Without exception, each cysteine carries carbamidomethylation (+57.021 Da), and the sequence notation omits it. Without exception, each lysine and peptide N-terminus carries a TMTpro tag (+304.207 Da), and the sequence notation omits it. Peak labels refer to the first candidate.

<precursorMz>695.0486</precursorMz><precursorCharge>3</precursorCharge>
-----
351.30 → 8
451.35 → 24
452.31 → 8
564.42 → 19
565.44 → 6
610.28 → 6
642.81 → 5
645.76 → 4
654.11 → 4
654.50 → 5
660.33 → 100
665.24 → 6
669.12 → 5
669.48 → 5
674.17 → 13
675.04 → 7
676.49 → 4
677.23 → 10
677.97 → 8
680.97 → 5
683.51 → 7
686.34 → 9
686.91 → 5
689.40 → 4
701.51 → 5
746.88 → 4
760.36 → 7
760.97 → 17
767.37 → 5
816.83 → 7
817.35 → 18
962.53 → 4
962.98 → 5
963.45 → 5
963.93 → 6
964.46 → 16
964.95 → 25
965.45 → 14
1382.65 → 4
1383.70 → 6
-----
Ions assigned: {"351.30": "y3^2+", "451.35": "y1", "452.31": "y1 iso1", "564.42": "y2", "565.44": "y2 iso1", "701.51": "y3", "760.36": "b11^2+", "767.37": "b4", "817.35": "b12^2+", "1382.65": "b10"}
Rank 1: VEYAEQTGEAHLK
Assignment confidence: strong
Modified residues: only the fixed ones; Theoretical neutral mass: 2082.1243 Da; Matched intensity: 24%; Bond coverage: 4 of 12; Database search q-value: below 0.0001; Protein: alpha-L-fucosidase (KY5_6569, A0A291QJ84); Organism: Streptomyces formicae; Neutral mass: 2082.124 Da

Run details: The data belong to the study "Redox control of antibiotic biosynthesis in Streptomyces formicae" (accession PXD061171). Material from Streptomyces formicae was analysed. Experimental condition: material: whole-cell biomass; medium: SFM agar; time: 5 days growth. The digesting enzyme was trypsin. Tandem mass spectra were obtained on Orbitrap Eclipse by means of CID fragmentation. Expect fragment mass errors of up to 0.5 m/z.